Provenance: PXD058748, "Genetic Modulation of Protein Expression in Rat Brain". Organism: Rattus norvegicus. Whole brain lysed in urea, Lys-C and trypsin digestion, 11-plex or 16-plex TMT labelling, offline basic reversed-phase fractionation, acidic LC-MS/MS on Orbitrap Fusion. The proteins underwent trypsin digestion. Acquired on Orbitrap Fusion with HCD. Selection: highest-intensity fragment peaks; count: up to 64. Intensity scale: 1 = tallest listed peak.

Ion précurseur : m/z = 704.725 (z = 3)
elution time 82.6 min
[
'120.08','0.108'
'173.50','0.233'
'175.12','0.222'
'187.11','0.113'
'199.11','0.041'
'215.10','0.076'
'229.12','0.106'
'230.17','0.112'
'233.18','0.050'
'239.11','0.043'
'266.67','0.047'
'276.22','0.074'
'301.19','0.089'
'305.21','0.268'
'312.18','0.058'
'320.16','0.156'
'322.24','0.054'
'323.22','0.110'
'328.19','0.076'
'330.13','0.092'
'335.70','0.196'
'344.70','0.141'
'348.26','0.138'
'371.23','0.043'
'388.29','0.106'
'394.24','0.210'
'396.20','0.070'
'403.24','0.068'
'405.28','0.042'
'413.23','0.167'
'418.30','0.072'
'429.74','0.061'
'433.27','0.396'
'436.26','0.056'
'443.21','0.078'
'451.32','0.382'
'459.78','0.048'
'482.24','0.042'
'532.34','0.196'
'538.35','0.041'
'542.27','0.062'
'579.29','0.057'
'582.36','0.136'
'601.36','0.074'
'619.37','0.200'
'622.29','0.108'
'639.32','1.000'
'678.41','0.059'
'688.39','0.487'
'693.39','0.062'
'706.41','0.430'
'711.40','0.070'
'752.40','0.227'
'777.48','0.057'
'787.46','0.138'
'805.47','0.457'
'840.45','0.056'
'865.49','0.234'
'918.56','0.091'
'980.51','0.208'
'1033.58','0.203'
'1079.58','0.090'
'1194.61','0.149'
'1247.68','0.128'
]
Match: (tmtpro)-QVSSVIDVDLLPETHR
Confidence: very strong
PTMs: a TMTpro tag on the N-terminus | Formula: C86[13C]7H155N23[15N]2O30 | Calculated monoisotopic mass: 2111.1547 Da | Share of listed intensity explained: 70% | Bond coverage: 15 of 15 | From protein: Partitioning defective 6 homolog alpha (Pard6a, Q6B4M5) | Position in protein: 141-156 | Taxon: Rattus norvegicus | Order taken from the database: none
Fragment ions:
175.12: y1
187.11: internal-VS
215.10: internal-DV
229.12: internal-ID
239.11: internal-TH
305.21: tag ion
312.18: y2
320.16: y5++
328.19: internal-VID
330.13: internal-DVD
396.20: y3-NH3
405.28: a1
413.23: y3
433.27: b1
443.21: internal-IDVD
532.34: b2
542.27: y4
601.36: b3-H2O
619.37: b3
622.29: y5-NH3
639.32: y5
678.41: a4
688.39: b4-H2O
706.41: b4
752.40: y6
777.48: a5
787.46: b5-H2O
805.47: b5
840.45: y15++
865.49: y7
918.56: b6
980.51: y8
1033.58: b7
1079.58: y9
1194.61: y10
1247.68: b9